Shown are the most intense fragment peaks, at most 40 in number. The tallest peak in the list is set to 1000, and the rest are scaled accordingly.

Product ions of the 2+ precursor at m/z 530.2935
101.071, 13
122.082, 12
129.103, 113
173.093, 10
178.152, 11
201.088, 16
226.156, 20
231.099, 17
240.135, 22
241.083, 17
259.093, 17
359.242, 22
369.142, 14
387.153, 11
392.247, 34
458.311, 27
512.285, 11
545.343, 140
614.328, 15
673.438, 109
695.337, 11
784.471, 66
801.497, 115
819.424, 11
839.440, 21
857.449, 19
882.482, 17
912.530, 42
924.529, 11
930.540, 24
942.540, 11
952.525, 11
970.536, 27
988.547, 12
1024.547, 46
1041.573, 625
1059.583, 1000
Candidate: EEQKSVRLA
ID confidence: 0.99
Other candidates: n/a
Modified residues: none
Formula: C44H78N14O16
Theoretical neutral mass: 1058.5720 Da
Precursor error: +0.4 ppm
Intensity explained: 65%
Cleavages seen: 8 of 8
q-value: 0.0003
Protein: MICOS complex subunit MIC25 (CHCHD6, Q9BRQ6)
Residues: 130-138
Protein's organism: Homo sapiens
Observed mass: 1058.572 Da
Stretches of unproven order: none
Peak assignments:
101.07,immonium Q
231.10,a_2+
241.08,b_2-H2O+
259.09,b_2+
359.24,y_3+
369.14,b_3-H2O+
387.15,b_3+
392.25,y_7-H2O++
458.31,y_4+
545.34,y_5+
673.44,y_6+
784.47,y_7-NH3+
801.50,y_7+
839.44,b_7-H2O+
857.45,b_7+
912.53,y_8-H2O+
930.54,y_8+
942.54,a_8+
952.53,b_8-H2O+
970.54,b_8+
1059.58,prec+

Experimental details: Species: Homo sapiens. The sample: strain: HCT116; material: colon cancer cells. Digestion enzyme: none used. Instrument for these spectra: Orbitrap Fusion Lumos.